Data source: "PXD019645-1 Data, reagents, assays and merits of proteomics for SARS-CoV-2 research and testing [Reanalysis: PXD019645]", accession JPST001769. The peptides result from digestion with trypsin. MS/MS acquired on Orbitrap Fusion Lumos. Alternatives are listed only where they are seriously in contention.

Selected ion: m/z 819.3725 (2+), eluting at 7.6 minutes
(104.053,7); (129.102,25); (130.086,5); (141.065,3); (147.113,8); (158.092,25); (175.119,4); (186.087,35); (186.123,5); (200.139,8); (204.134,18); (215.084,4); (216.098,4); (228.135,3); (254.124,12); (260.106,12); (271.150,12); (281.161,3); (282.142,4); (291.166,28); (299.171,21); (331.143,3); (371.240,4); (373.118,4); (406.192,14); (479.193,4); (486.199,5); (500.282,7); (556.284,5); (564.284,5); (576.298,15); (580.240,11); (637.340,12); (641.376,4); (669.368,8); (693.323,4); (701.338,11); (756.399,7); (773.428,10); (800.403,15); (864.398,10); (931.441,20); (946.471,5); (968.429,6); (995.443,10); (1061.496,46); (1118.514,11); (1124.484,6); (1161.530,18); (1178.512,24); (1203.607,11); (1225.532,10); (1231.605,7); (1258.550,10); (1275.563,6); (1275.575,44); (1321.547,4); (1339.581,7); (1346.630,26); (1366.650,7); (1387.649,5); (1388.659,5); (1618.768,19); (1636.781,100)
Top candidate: NAINTEMYHEIM(+15.99)R - 99%
Theoretical neutral mass: 1636.7338 Da
Error: -2.0 ppm
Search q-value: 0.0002
Order taken from the database: N1-A2, E10-M12
Peak labels: 1275.575 is y10-CH4SO, 186.087 is b2, 158.092 is a2, 299.171 is b3, 931.441 is y7-CH4SO, 1161.530 is y9-CH4SO, 800.403 is y6-CH4SO, 637.340 is y5-CH4SO, 701.338 is y5, 864.398 is y6, 1225.532 is y9, 995.443 is y7, 500.282 is y4-CH4SO, 1339.581 is y10, 104.053 is imm(M), 1124.484 is y8, 1388.659 is y11-CH4SO, 564.284 is y4, 371.240 is y3-CH4SO, 175.119 is y1, 282.142 is b3-NH3, 281.161 is b3-H2O